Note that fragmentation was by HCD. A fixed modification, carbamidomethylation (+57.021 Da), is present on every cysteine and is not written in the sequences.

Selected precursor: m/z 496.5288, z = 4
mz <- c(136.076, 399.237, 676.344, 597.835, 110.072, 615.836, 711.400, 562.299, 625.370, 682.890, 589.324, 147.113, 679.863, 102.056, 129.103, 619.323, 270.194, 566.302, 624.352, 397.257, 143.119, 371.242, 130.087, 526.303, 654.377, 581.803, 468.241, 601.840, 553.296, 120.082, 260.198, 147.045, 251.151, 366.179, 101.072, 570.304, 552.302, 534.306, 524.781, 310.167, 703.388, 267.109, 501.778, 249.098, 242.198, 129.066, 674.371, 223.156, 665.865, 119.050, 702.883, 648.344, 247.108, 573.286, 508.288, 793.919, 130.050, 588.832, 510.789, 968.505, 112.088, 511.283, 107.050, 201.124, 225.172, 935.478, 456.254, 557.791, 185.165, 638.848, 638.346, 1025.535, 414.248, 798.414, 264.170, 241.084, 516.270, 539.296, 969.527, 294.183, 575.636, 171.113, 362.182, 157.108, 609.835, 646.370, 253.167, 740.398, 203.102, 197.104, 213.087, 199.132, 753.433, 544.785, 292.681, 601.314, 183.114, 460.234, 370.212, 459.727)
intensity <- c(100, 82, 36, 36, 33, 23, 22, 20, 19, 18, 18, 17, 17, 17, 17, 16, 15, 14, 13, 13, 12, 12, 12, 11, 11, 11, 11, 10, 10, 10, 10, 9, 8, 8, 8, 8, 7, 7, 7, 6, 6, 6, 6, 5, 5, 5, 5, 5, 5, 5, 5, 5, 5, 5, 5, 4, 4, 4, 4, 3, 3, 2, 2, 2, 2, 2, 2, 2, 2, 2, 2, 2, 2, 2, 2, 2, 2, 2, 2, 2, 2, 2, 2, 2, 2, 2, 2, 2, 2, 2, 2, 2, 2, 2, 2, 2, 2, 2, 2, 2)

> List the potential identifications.
RLEYGGLGREVQVEHIK, probability 99%

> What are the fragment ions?
* 147.113 = y1
* 260.198 = y2
* 397.257 = y3
* 199.132 = y3++
* 526.303 = y4
* 625.370 = y5
* 753.433 = y6
* 597.835 = y10++
* 654.377 = y11++
* 682.890 = y12++
* 711.400 = y13++
* 270.194 = b2
* 399.237 = b3
* 562.299 = b4
* 619.323 = b5
* 310.167 = b5++
* 676.344 = b6
* 501.778 = b9++
* 566.302 = b10++
* 615.836 = b11++
* 679.863 = b12++
* 793.919 = b14++
* 129.103 = y1-H2O
* 130.087 = y1-NH3
* 508.288 = y4-H2O
* 588.832 = y10-H2O++
* 589.324 = y10-NH3++
* 674.371 = y12-NH3++
* 702.883 = y13-NH3++
* 253.167 = b2-NH3
* 601.314 = b5-H2O
* 557.791 = b10-NH3++
* 242.198 = a2
* 371.242 = a3
* 534.306 = a4
* 143.119 = internal GL-CO
* 171.113 = internal GL
* 223.156 = internal HI-CO
* 249.098 = internal EH-H2O
* 251.151 = internal HI
* 267.109 = internal EH
* 366.179 = internal VEH
* 101.072 = Q immonium
* 102.056 = E immonium
* 110.072 = H immonium
* 112.088 = R-NH3 immonium
* 136.076 = Y immonium
* 703.388 = y13-NH3++ M+1

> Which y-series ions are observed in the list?
y1, y2, y3, y4, y5, y6, y10, y11, y12 and y13.

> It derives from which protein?
Carboxymethylenebutenolidase homolog (CMBL, Q96DG6), residues 15 to 31.